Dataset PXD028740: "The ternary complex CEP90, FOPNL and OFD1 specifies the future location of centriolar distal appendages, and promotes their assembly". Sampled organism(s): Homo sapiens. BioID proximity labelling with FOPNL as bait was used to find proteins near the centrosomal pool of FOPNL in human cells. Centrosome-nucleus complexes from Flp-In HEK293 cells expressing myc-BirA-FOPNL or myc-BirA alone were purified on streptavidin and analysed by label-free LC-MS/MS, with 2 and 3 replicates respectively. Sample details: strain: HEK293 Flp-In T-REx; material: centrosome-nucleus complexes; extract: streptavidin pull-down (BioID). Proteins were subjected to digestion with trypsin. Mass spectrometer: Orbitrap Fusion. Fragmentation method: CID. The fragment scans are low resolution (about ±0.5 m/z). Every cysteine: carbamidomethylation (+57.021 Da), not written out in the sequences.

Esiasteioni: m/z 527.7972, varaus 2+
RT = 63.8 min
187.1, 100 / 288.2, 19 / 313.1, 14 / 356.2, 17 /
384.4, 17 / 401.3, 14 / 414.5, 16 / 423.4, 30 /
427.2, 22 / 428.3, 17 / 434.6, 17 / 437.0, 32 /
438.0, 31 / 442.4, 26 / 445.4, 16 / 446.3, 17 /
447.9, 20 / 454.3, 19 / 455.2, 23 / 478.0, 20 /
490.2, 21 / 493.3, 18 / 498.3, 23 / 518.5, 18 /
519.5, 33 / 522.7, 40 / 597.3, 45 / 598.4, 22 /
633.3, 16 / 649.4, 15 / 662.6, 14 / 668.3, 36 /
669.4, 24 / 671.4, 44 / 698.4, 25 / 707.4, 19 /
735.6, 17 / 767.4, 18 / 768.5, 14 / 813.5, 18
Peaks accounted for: {"y(2)": 187.1, "y(3)": 288.2, "y(8)": 671.4, "y(10)": 813.5, "b(4)": 313.1, "b(6)": 455.2, "b(8)": 597.3, "b(9)": 668.3, "b(10)": 767.4, "a(5)": 356.2, "a(7)": 498.3, "b(8) 13C": 598.4}
Match: AVAAAAAAAVTPA
Conf.: secure, 99%
Not ruled out: none found
Modifications: none
Formula: C46H79N13O15
Monoisotopic mass: 1053.5819 Da
Mass error: -1.9 ppm
Intensity explained: 39%
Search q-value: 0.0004
From protein: Serine/arginine repetitive matrix protein 1 (SRRM1, Q8IYB3)
Species: Homo sapiens
Specificity: one end was not made by the enzyme